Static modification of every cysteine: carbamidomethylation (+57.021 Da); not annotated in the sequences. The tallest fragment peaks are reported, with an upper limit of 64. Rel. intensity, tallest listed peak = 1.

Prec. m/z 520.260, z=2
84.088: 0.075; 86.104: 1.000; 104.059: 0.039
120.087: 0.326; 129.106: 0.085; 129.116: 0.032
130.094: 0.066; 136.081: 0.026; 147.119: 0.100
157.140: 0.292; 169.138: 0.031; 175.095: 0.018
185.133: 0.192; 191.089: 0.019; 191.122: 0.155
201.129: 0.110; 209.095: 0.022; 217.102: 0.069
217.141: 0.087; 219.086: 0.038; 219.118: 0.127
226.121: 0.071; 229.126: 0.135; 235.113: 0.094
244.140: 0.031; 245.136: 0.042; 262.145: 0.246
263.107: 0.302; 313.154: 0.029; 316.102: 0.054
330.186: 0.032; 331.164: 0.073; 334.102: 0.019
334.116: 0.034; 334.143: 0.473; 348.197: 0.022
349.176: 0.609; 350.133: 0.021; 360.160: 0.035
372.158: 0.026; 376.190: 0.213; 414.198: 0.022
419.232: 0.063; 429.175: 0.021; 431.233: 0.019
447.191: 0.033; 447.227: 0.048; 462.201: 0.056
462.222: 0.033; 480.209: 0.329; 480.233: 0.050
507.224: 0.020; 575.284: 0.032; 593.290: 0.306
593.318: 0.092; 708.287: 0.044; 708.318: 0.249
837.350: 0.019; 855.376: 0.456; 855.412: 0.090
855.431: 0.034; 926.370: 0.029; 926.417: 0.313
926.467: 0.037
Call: IAFDLMSDK [99%]
Theoretical neutral mass: 1038.5056 Da
Intensity explained: 52%
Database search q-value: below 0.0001
Protein: Malate:quinone oxidoreductase (mqo, O24913)
Protein positions: 322-330
Observed mass: 1038.505 Da
Residues whose order the peaks leave open: D8-K9
Ion assignments:
mz,ion
157.140,a(2)
185.133,b(2)
262.145,y(2)
331.164,y(3)-H2O
334.102,internal MSD
334.143,internal AFD
349.176,y(3)
360.160,internal DLM
376.190,internal FDL
419.232,a(4)
447.191,internal DLMS
447.227,b(4)
462.201,y(4)-H2O
480.209,y(4)
507.224,internal FDLM
575.284,y(5)-H2O
593.290,y(5)
708.318,y(6)
837.350,y(7)-H2O
855.376,y(7)
926.417,y(8)

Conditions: Experimental condition: organism: Helicobacter pylori. Proteins were digested with trypsin.